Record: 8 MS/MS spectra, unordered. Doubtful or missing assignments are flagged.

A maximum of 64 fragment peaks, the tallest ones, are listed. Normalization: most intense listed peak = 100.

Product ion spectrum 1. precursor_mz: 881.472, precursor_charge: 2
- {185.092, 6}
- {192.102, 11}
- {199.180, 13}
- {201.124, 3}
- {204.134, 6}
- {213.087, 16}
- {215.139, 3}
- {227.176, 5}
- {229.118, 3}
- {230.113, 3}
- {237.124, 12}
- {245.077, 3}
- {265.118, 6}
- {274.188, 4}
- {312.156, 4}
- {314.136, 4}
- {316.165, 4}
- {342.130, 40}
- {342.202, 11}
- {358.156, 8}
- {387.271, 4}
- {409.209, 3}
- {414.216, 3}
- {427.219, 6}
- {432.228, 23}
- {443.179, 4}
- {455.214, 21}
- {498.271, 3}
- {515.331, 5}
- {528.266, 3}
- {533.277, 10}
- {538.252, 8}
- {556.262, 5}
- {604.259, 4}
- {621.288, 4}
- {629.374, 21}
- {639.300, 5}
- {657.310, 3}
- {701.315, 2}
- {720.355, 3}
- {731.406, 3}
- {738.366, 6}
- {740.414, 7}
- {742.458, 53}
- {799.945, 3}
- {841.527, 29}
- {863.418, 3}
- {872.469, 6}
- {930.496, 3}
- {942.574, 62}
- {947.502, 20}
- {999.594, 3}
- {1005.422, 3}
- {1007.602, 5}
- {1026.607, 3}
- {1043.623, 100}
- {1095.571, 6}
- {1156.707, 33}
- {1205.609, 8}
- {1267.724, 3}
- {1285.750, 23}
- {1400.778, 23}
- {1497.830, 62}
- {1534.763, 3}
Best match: YTPDELTTVLNQLVR
Confidence in the match: 0.99
Fragment matches:
- {185.092, 6} "internal PD-CO"
- {192.102, 11} "unassigned"
- {199.180, 13} "unassigned"
- {201.124, 3} "internal TV"
- {204.134, 6} "unassigned"
- {213.087, 16} "internal PD"
- {215.139, 3} "internal LT"
- {227.176, 5} "unassigned"
- {229.118, 3} "unassigned"
- {230.113, 3} "unassigned"
- {237.124, 12} "a2"
- {245.077, 3} "internal DE"
- {265.118, 6} "b2"
- {274.188, 4} "y2"
- {312.156, 4} "unassigned"
- {314.136, 4} "internal TPD"
- {316.165, 4} "unassigned"
- {342.130, 40} "internal PDE"
- {342.202, 11} "unassigned"
- {358.156, 8} "unassigned"
- {387.271, 4} "y3"
- {409.209, 3} "unassigned"
- {414.216, 3} "unassigned"
- {427.219, 6} "unassigned"
- {432.228, 23} "unassigned"
- {443.179, 4} "internal TPDE"
- {455.214, 21} "internal PDEL"
- {498.271, 3} "unassigned"
- {515.331, 5} "y4"
- {528.266, 3} "unassigned"
- {533.277, 10} "unassigned"
- {538.252, 8} "unassigned"
- {556.262, 5} "internal PDELT"
- {604.259, 4} "unassigned"
- {621.288, 4} "unassigned"
- {629.374, 21} "y5"
- {639.300, 5} "unassigned"
- {657.310, 3} "internal PDELTT"
- {701.315, 2} "b6-H2O"
- {720.355, 3} "unassigned"
- {731.406, 3} "unassigned"
- {738.366, 6} "unassigned"
- {740.414, 7} "y13-H2O++"
- {742.458, 53} "y6"
- {799.945, 3} "y14++"
- {841.527, 29} "y7"
- {863.418, 3} "unassigned"
- {872.469, 6} "prec-H2O++"
- {930.496, 3} "unassigned"
- {942.574, 62} "y8"
- {947.502, 20} "unassigned"
- {999.594, 3} "unassigned"
- {1005.422, 3} "unassigned"
- {1007.602, 5} "unassigned"
- {1026.607, 3} "unassigned"
- {1043.623, 100} "y9"
- {1095.571, 6} "unassigned"
- {1156.707, 33} "y10"
- {1205.609, 8} "unassigned"
- {1267.724, 3} "unassigned"
- {1285.750, 23} "y11"
- {1400.778, 23} "y12"
- {1497.830, 62} "y13"
- {1534.763, 3} "unassigned"

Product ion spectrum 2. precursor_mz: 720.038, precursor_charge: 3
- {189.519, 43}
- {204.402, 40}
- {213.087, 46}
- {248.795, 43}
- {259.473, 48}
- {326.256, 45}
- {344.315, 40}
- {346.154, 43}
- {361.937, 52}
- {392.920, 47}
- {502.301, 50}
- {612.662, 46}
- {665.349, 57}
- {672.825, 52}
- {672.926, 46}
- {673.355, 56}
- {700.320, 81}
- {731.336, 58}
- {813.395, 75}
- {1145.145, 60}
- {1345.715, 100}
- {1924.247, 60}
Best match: ESDPLSAIPDYLNQLLQNK
Confidence in the match: 0.60
Fragment matches:
- {189.519, 43} "unassigned"
- {204.402, 40} "unassigned"
- {213.087, 46} "unassigned"
- {248.795, 43} "unassigned"
- {259.473, 48} "unassigned"
- {326.256, 45} "unassigned"
- {344.315, 40} "unassigned"
- {346.154, 43} "unassigned"
- {361.937, 52} "unassigned"
- {392.920, 47} "unassigned"
- {502.301, 50} "y4"
- {612.662, 46} "unassigned"
- {665.349, 57} "unassigned"
- {672.825, 52} "unassigned"
- {672.926, 46} "unassigned"
- {673.355, 56} "y11++"
- {700.320, 81} "b7"
- {731.336, 58} "internal PDYLNQ"
- {813.395, 75} "b8"
- {1145.145, 60} "unassigned"
- {1345.715, 100} "y11"
- {1924.247, 60} "unassigned"

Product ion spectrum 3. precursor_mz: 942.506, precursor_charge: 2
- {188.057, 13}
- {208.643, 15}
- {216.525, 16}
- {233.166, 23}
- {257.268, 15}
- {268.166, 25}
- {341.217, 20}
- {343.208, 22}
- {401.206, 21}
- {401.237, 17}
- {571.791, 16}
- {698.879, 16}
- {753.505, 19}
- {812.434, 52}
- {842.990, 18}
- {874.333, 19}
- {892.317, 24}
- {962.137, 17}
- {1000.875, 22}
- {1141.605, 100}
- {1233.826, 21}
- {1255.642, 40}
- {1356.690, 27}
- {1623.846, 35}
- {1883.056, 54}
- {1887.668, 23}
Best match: FLPGLTNPIFQFFQSK
Confidence in the match: 0.90
Fragment matches:
- {188.057, 13} "unassigned"
- {208.643, 15} "unassigned"
- {216.525, 16} "unassigned"
- {233.166, 23} "a2"
- {257.268, 15} "unassigned"
- {268.166, 25} "internal LPG"
- {341.217, 20} "unassigned"
- {343.208, 22} "unassigned"
- {401.206, 21} "unassigned"
- {401.237, 17} "unassigned"
- {571.791, 16} "unassigned"
- {698.879, 16} "unassigned"
- {753.505, 19} "unassigned"
- {812.434, 52} "y14++"
- {842.990, 18} "unassigned"
- {874.333, 19} "unassigned"
- {892.317, 24} "unassigned"
- {962.137, 17} "unassigned"
- {1000.875, 22} "unassigned"
- {1141.605, 100} "y9"
- {1233.826, 21} "unassigned"
- {1255.642, 40} "y10"
- {1356.690, 27} "y11"
- {1623.846, 35} "y14"
- {1883.056, 54} "unassigned"
- {1887.668, 23} "unassigned"

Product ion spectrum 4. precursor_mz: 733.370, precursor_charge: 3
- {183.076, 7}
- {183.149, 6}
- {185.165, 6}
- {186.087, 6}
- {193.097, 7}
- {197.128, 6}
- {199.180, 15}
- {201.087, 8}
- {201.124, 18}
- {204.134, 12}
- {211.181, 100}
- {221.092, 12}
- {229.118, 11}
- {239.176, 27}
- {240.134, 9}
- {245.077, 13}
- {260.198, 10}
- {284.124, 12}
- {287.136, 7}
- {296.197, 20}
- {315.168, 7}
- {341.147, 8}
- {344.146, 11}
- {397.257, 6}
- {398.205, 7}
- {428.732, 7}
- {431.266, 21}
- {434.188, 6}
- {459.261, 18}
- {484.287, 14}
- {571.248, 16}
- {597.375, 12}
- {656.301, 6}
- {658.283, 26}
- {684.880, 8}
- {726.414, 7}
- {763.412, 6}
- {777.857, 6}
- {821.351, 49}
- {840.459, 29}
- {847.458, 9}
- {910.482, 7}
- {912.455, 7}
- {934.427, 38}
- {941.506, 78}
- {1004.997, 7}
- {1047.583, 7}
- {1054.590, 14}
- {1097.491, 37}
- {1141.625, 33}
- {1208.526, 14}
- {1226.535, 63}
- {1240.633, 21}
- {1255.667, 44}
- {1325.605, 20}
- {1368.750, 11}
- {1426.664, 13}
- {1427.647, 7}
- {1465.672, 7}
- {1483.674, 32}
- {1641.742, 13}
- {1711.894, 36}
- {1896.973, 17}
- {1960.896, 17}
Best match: EATGQDEVLNSITNELSHIK
Confidence in the match: 0.99
Fragment matches:
- {183.076, 7} "b2-H2O"
- {183.149, 6} "unassigned"
- {185.165, 6} "unassigned"
- {186.087, 6} "unassigned"
- {193.097, 7} "unassigned"
- {197.128, 6} "unassigned"
- {199.180, 15} "unassigned"
- {201.087, 8} "b2"
- {201.124, 18} "unassigned"
- {204.134, 12} "unassigned"
- {211.181, 100} "unassigned"
- {221.092, 12} "unassigned"
- {229.118, 11} "unassigned"
- {239.176, 27} "unassigned"
- {240.134, 9} "unassigned"
- {245.077, 13} "unassigned"
- {260.198, 10} "y2"
- {284.124, 12} "b3-H2O"
- {287.136, 7} "internal TGQ"
- {296.197, 20} "unassigned"
- {315.168, 7} "internal LNS"
- {341.147, 8} "b4-H2O"
- {344.146, 11} "internal DEV"
- {397.257, 6} "y3"
- {398.205, 7} "unassigned"
- {428.732, 7} "unassigned"
- {431.266, 21} "unassigned"
- {434.188, 6} "unassigned"
- {459.261, 18} "unassigned"
- {484.287, 14} "y4"
- {571.248, 16} "unassigned"
- {597.375, 12} "y5"
- {656.301, 6} "unassigned"
- {658.283, 26} "unassigned"
- {684.880, 8} "y12++"
- {726.414, 7} "y6"
- {763.412, 6} "unassigned"
- {777.857, 6} "unassigned"
- {821.351, 49} "unassigned"
- {840.459, 29} "y7"
- {847.458, 9} "unassigned"
- {910.482, 7} "unassigned"
- {912.455, 7} "unassigned"
- {934.427, 38} "unassigned"
- {941.506, 78} "y8"
- {1004.997, 7} "unassigned"
- {1047.583, 7} "unassigned"
- {1054.590, 14} "y9"
- {1097.491, 37} "unassigned"
- {1141.625, 33} "y10"
- {1208.526, 14} "unassigned"
- {1226.535, 63} "unassigned"
- {1240.633, 21} "unassigned"
- {1255.667, 44} "y11"
- {1325.605, 20} "unassigned"
- {1368.750, 11} "y12"
- {1426.664, 13} "unassigned"
- {1427.647, 7} "unassigned"
- {1465.672, 7} "unassigned"
- {1483.674, 32} "unassigned"
- {1641.742, 13} "unassigned"
- {1711.894, 36} "y15"
- {1896.973, 17} "y17"
- {1960.896, 17} "unassigned"

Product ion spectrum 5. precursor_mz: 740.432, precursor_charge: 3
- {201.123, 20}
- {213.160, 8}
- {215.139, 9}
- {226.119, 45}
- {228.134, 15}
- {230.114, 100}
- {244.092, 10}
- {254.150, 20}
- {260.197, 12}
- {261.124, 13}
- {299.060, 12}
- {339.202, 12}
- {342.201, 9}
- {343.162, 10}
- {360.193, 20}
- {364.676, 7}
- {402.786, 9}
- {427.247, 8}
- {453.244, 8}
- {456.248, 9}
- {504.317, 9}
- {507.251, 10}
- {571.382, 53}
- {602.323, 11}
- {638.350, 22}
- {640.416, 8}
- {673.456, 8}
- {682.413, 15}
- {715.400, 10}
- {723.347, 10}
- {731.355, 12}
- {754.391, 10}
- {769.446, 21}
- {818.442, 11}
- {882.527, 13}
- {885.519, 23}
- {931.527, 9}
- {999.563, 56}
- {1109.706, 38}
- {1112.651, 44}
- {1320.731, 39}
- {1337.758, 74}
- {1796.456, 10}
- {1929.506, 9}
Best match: LSLNEVLLPQLNWQPTLLK
Confidence in the match: 0.90
Fragment matches:
- {201.123, 20} "b2"
- {213.160, 8} "internal VL"
- {215.139, 9} "internal TL"
- {226.119, 45} "internal PQ"
- {228.134, 15} "internal LN"
- {230.114, 100} "unassigned"
- {244.092, 10} "internal NE"
- {254.150, 20} "unassigned"
- {260.197, 12} "y2"
- {261.124, 13} "unassigned"
- {299.060, 12} "unassigned"
- {339.202, 12} "internal LPQ"
- {342.201, 9} "internal EVL"
- {343.162, 10} "internal NEV"
- {360.193, 20} "unassigned"
- {364.676, 7} "unassigned"
- {402.786, 9} "unassigned"
- {427.247, 8} "unassigned"
- {453.244, 8} "internal PQLN"
- {456.248, 9} "internal LNEV"
- {504.317, 9} "unassigned"
- {507.251, 10} "unassigned"
- {571.382, 53} "y5"
- {602.323, 11} "unassigned"
- {638.350, 22} "b6-H2O"
- {640.416, 8} "unassigned"
- {673.456, 8} "unassigned"
- {682.413, 15} "y6-NH3"
- {715.400, 10} "unassigned"
- {723.347, 10} "unassigned"
- {731.355, 12} "unassigned"
- {754.391, 10} "unassigned"
- {769.446, 21} "b7"
- {818.442, 11} "unassigned"
- {882.527, 13} "b8"
- {885.519, 23} "y7"
- {931.527, 9} "unassigned"
- {999.563, 56} "y8"
- {1109.706, 38} "unassigned"
- {1112.651, 44} "y9"
- {1320.731, 39} "y11-NH3"
- {1337.758, 74} "y11"
- {1796.456, 10} "unassigned"
- {1929.506, 9} "unassigned"

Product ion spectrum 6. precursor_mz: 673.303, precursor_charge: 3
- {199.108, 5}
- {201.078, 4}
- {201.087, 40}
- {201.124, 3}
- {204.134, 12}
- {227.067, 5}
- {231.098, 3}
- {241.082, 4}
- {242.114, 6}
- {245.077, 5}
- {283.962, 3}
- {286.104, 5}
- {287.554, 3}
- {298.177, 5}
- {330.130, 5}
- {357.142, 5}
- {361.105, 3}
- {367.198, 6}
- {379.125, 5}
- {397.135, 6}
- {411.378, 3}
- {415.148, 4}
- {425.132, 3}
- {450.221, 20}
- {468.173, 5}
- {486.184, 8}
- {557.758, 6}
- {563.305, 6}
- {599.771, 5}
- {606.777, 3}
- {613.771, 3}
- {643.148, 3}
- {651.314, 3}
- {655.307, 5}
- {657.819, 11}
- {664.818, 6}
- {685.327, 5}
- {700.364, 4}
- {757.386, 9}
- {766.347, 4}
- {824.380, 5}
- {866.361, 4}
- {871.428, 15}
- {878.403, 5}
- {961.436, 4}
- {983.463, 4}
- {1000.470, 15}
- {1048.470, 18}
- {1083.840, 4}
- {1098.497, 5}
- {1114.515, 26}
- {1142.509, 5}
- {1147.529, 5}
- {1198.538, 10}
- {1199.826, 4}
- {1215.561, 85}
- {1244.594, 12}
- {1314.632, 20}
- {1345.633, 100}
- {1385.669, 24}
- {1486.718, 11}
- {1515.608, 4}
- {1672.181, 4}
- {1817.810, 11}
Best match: AEEDSTAVTNENGHISSEK
Confidence in the match: 0.99
Fragment matches:
- {199.108, 5} "unassigned"
- {201.078, 4} "unassigned"
- {201.087, 40} "b2"
- {201.124, 3} "internal VT"
- {204.134, 12} "unassigned"
- {227.067, 5} "internal ED-H2O"
- {231.098, 3} "unassigned"
- {241.082, 4} "unassigned"
- {242.114, 6} "unassigned"
- {245.077, 5} "internal ED"
- {283.962, 3} "unassigned"
- {286.104, 5} "unassigned"
- {287.554, 3} "unassigned"
- {298.177, 5} "unassigned"
- {330.130, 5} "b3"
- {357.142, 5} "unassigned"
- {361.105, 3} "unassigned"
- {367.198, 6} "unassigned"
- {379.125, 5} "unassigned"
- {397.135, 6} "unassigned"
- {411.378, 3} "unassigned"
- {415.148, 4} "unassigned"
- {425.132, 3} "unassigned"
- {450.221, 20} "y4"
- {468.173, 5} "unassigned"
- {486.184, 8} "unassigned"
- {557.758, 6} "y10++"
- {563.305, 6} "y5"
- {599.771, 5} "y11-NH3++"
- {606.777, 3} "unassigned"
- {613.771, 3} "unassigned"
- {643.148, 3} "unassigned"
- {651.314, 3} "unassigned"
- {655.307, 5} "unassigned"
- {657.819, 11} "y12++"
- {664.818, 6} "unassigned"
- {685.327, 5} "unassigned"
- {700.364, 4} "y6"
- {757.386, 9} "y7"
- {766.347, 4} "unassigned"
- {824.380, 5} "unassigned"
- {866.361, 4} "unassigned"
- {871.428, 15} "y8"
- {878.403, 5} "unassigned"
- {961.436, 4} "unassigned"
- {983.463, 4} "unassigned"
- {1000.470, 15} "y9"
- {1048.470, 18} "unassigned"
- {1083.840, 4} "unassigned"
- {1098.497, 5} "unassigned"
- {1114.515, 26} "y10"
- {1142.509, 5} "unassigned"
- {1147.529, 5} "unassigned"
- {1198.538, 10} "y11-NH3"
- {1199.826, 4} "unassigned"
- {1215.561, 85} "y11"
- {1244.594, 12} "unassigned"
- {1314.632, 20} "y12"
- {1345.633, 100} "unassigned"
- {1385.669, 24} "y13"
- {1486.718, 11} "y14"
- {1515.608, 4} "unassigned"
- {1672.181, 4} "unassigned"
- {1817.810, 11} "y17"

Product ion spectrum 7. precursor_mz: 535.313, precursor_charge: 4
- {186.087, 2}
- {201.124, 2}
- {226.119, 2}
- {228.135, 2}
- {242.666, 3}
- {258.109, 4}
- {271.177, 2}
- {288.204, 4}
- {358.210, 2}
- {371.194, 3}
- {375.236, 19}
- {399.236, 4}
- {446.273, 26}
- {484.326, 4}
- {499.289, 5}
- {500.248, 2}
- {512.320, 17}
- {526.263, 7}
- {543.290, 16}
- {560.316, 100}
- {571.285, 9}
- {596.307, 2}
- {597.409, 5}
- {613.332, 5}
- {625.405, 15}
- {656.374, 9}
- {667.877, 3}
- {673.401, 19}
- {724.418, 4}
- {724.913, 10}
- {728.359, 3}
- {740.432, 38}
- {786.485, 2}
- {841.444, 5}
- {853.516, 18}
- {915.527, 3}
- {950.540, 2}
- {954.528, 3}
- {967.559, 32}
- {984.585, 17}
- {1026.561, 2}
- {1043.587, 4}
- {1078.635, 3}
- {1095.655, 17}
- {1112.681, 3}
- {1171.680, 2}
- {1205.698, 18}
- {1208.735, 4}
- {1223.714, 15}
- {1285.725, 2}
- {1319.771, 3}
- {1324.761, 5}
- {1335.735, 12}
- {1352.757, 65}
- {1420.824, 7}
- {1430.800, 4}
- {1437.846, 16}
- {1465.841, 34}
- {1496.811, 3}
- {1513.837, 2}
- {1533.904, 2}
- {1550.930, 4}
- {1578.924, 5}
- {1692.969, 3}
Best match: LREILDLNKQELINASIR
Confidence in the match: 0.98
Fragment matches:
- {186.087, 2} "internal NA"
- {201.124, 2} "internal SI"
- {226.119, 2} "unassigned"
- {228.135, 2} "internal LN"
- {242.666, 3} "unassigned"
- {258.109, 4} "internal QE"
- {271.177, 2} "y2-NH3"
- {288.204, 4} "y2"
- {358.210, 2} "y3-NH3"
- {371.194, 3} "internal QEL"
- {375.236, 19} "y3"
- {399.236, 4} "b3"
- {446.273, 26} "y4"
- {484.326, 4} "a4"
- {499.289, 5} "internal KQEL"
- {500.248, 2} "internal NKQE"
- {512.320, 17} "b4"
- {526.263, 7} "unassigned"
- {543.290, 16} "y5-NH3"
- {560.316, 100} "y5"
- {571.285, 9} "unassigned"
- {596.307, 2} "unassigned"
- {597.409, 5} "a5"
- {613.332, 5} "unassigned"
- {625.405, 15} "b5"
- {656.374, 9} "y6-NH3"
- {667.877, 3} "b11-H2O++"
- {673.401, 19} "y6"
- {724.418, 4} "b12-H2O++"
- {724.913, 10} "b12-NH3++"
- {728.359, 3} "unassigned"
- {740.432, 38} "b6"
- {786.485, 2} "y7"
- {841.444, 5} "unassigned"
- {853.516, 18} "b7"
- {915.527, 3} "y8"
- {950.540, 2} "b8-NH3"
- {954.528, 3} "unassigned"
- {967.559, 32} "b8"
- {984.585, 17} "unassigned"
- {1026.561, 2} "y9-NH3"
- {1043.587, 4} "y9"
- {1078.635, 3} "b9-NH3"
- {1095.655, 17} "b9"
- {1112.681, 3} "unassigned"
- {1171.680, 2} "y10"
- {1205.698, 18} "b10-H2O"
- {1208.735, 4} "unassigned"
- {1223.714, 15} "b10"
- {1285.725, 2} "y11"
- {1319.771, 3} "unassigned"
- {1324.761, 5} "a11"
- {1335.735, 12} "b11-NH3"
- {1352.757, 65} "b11"
- {1420.824, 7} "unassigned"
- {1430.800, 4} "unassigned"
- {1437.846, 16} "a12"
- {1465.841, 34} "b12"
- {1496.811, 3} "y13-NH3"
- {1513.837, 2} "y13"
- {1533.904, 2} "unassigned"
- {1550.930, 4} "a13"
- {1578.924, 5} "b13"
- {1692.969, 3} "b14"

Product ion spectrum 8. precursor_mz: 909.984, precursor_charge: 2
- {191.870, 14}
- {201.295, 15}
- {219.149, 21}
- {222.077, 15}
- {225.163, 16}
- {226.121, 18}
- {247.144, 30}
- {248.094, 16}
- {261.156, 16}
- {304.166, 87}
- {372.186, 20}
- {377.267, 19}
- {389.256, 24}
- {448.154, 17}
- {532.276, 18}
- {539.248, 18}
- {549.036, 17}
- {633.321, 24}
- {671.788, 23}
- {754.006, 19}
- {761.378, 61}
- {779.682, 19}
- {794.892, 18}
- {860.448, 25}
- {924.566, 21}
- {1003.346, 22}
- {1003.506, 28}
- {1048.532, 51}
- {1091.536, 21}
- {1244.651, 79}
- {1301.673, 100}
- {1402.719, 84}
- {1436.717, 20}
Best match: VFGITGPVSTVGATAAENK
Confidence in the match: 0.99
Fragment matches:
- {191.870, 14} "unassigned"
- {201.295, 15} "unassigned"
- {219.149, 21} "a2"
- {222.077, 15} "unassigned"
- {225.163, 16} "unassigned"
- {226.121, 18} "unassigned"
- {247.144, 30} "b2"
- {248.094, 16} "unassigned"
- {261.156, 16} "y2"
- {304.166, 87} "b3"
- {372.186, 20} "y3-H2O"
- {377.267, 19} "unassigned"
- {389.256, 24} "unassigned"
- {448.154, 17} "unassigned"
- {532.276, 18} "y5"
- {539.248, 18} "unassigned"
- {549.036, 17} "unassigned"
- {633.321, 24} "y6"
- {671.788, 23} "unassigned"
- {754.006, 19} "unassigned"
- {761.378, 61} "y8"
- {779.682, 19} "unassigned"
- {794.892, 18} "unassigned"
- {860.448, 25} "y9"
- {924.566, 21} "unassigned"
- {1003.346, 22} "unassigned"
- {1003.506, 28} "unassigned"
- {1048.532, 51} "y11"
- {1091.536, 21} "unassigned"
- {1244.651, 79} "y13"
- {1301.673, 100} "y14"
- {1402.719, 84} "y15"
- {1436.717, 20} "unassigned"

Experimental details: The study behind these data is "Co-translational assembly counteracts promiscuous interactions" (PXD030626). The sample was obtained from Saccharomyces cerevisiae. Protease used: trypsin. Instrument: Orbitrap Fusion Lumos. Charge deconvolution was applied to those fragments whose charge was readable.